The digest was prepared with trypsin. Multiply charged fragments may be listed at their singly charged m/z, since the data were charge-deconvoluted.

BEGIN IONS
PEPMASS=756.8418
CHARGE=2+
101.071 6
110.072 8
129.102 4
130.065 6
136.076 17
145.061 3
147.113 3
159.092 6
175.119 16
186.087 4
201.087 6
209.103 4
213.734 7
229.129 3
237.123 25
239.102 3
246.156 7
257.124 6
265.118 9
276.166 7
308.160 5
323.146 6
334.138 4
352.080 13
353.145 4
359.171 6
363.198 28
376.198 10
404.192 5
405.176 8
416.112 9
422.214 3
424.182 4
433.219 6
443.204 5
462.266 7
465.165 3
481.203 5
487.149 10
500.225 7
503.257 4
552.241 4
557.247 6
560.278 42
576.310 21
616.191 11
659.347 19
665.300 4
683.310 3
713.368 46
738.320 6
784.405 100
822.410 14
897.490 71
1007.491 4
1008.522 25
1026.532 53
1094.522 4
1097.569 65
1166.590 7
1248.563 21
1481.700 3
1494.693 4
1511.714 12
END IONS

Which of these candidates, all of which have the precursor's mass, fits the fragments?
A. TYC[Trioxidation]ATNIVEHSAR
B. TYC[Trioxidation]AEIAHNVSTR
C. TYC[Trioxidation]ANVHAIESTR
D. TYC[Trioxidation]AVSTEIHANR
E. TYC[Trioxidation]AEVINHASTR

The answer is B, TYC[Trioxidation]AEIAHNVSTR.

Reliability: 90%
Marked peaks:
mz,ion
175.12,y1
276.17,y2
363.20,y3
462.27,y4
576.31,y5
713.37,y6
784.41,y7
897.49,y8
1026.53,y9
1097.57,y10
1248.56,y11
265.12,b2
416.11,b3
487.15,b4
616.19,b5
1008.52,y9-H2O
237.12,a2
201.09,internal-AE
209.10,internal-AH
323.15,internal-AHN
352.08,internal-C[Trioxidation]AE
422.21,internal-AHNV
465.17,internal-C[Trioxidation]AEI
110.07,Imm-H
136.08,Imm-Y